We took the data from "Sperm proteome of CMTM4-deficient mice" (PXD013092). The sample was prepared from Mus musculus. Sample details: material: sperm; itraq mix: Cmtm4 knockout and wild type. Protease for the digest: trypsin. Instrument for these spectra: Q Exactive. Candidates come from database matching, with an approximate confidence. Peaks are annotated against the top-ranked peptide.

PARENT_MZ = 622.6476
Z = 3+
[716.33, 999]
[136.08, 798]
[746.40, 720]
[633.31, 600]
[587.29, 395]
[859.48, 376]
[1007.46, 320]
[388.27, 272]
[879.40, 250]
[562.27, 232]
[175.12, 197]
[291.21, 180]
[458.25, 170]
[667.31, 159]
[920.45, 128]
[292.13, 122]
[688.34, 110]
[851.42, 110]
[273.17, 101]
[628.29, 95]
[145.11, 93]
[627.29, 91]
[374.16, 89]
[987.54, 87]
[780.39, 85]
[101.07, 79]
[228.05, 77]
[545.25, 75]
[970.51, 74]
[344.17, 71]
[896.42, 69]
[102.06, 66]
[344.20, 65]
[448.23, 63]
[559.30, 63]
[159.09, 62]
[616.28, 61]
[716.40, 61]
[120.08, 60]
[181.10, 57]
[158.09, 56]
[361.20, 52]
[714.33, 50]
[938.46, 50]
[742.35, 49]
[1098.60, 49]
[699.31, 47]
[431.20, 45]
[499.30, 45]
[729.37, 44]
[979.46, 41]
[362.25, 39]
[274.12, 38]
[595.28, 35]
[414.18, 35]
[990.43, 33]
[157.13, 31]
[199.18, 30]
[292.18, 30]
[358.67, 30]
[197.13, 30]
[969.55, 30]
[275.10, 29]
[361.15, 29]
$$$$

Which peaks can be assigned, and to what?
716.33 b5 | 136.08 Y immonium | 746.40 y6 | 633.31 y5 | 587.29 b4 | 859.48 y7 | 1007.46 b7 | 879.40 b6 | 562.27 y4 | 175.12 y1 | 458.25 b3 | 292.13 YQ internal | 688.34 a5 | 273.17 b1 | 145.11 intact tag | 987.54 y8 | 101.07 Q immonium | 545.25 y4-NH3 | 970.51 y8-NH3 | 344.17 y2-NH3 | 102.06 E immonium | 344.20 b2 | 448.23 y3 | 559.30 a4 | 159.09 W immonium | 616.28 y5-NH3 | 158.09 y1-NH3 | 361.20 y2 | 699.31 b5-NH3 | 431.20 y3-NH3 | 729.37 y6-NH3 | 979.46 a7 | 274.12 SW internal | 990.43 b7-NH3

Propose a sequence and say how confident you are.
(+144.10)-QANEEYQILANSWR
Match probability: 0.99

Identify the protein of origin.
Dolichyl-diphosphooligosaccharide--protein glycosyltransferase subunit TUSC3 (Tusc3, Q8BTV1), residues 104 to 117.

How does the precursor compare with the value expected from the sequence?
The error is +1.1 ppm relative to the theoretical m/z of 622.6469.

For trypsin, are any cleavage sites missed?
Zero.

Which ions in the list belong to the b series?
b1, b2, b3, b4, b5, b6 and b7.